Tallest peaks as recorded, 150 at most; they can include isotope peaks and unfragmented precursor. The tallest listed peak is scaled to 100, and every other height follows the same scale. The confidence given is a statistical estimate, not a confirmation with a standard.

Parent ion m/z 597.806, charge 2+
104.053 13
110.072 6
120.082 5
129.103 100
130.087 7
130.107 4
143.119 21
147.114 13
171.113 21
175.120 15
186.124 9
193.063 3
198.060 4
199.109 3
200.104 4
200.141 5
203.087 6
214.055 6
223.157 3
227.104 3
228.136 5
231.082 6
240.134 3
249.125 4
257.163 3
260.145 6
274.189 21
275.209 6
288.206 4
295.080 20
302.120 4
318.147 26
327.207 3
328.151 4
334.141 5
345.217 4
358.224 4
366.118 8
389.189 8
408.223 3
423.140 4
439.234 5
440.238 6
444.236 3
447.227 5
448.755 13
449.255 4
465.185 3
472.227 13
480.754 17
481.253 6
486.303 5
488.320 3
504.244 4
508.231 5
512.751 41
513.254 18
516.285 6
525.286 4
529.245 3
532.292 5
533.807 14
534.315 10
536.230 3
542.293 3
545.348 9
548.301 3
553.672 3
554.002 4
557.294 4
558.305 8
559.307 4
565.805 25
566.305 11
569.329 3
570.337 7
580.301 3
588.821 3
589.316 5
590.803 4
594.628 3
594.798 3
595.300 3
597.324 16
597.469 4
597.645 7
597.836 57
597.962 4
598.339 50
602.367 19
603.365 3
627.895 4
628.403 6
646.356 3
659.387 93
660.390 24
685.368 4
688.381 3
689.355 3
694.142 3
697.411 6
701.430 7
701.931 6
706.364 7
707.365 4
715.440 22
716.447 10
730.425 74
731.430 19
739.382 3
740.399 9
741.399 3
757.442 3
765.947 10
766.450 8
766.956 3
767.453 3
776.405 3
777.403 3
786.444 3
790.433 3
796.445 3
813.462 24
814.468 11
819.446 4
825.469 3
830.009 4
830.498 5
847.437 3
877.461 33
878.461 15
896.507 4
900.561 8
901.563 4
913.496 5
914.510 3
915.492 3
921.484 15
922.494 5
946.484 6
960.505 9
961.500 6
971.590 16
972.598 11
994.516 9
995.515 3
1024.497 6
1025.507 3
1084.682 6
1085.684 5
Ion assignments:
- y1, 175.12
- y2, 288.21
- y4, 488.32
- y5, 545.35
- y6, 602.37
- y7, 659.39
- y8, 730.43
- y9, 877.46
- y9(2+), 439.23
- y10, 1024.50
- y10(2+), 512.75
- b2, 171.11
- b3, 318.15
- b4, 465.19
- b5, 536.23
- y9-CH4SO, 813.46
- y10-CH4SO, 960.51
- y10-CH4SO(2+), 480.75
- y10-NH3(2+), 504.24
- b5-CH4SO, 472.23
- b6-CH4SO, 529.25
- a2, 143.12
- a5, 508.23
- precursor-CH4SO(2+), 565.81
- int(M(+15.99)M(+15.99)A), 366.12
- int(M(+15.99)M(+15.99)AG), 423.14
- imm M, 104.05
- y10-CH4SO(2+)+i, 481.25
- y10(2+)+i, 513.25
- precursor-CH4SO(2+)+i, 566.31
- y6+i, 603.37
- y7+i, 660.39
- y8+i, 731.43
- y9-CH4SO+i, 814.47
- y9+i, 878.46
- y10+i, 1025.51
Sequence: GIM(+15.99)M(+15.99)AGGGSLLR
Match confidence: secure
Could also be: n/a
Explained intensity: 42%
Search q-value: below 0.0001
Species: Acididesulfobacillus acetoxydans
Neutral mass: 1193.597 Da
Order not fixed by the main ion series: G1-I2, S9-L10
Looks chimeric with: MKEFGLIAGKPETIKK (3+), giving y1 147.11, b2 260.15, y2 275.21, b3 389.19, b6 706.36, y6 715.44, b7 819.45, y8 900.56, y9 971.59, y10 1084.68

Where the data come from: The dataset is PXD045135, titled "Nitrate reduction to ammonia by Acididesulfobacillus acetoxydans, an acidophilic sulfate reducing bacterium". The sample was prepared from Acididesulfobacillus acetoxydans. Conditions of this sample: strain: DSM 29876; material: cells; medium: anoxic basal medium with glycerol and yeast extract; time: mid-exponential phase; treatment: nitrate as electron acceptor (20 mM nitrate). Digestion enzyme: trypsin. Fragmentation: HCD; instrument: Orbitrap Exploris 480.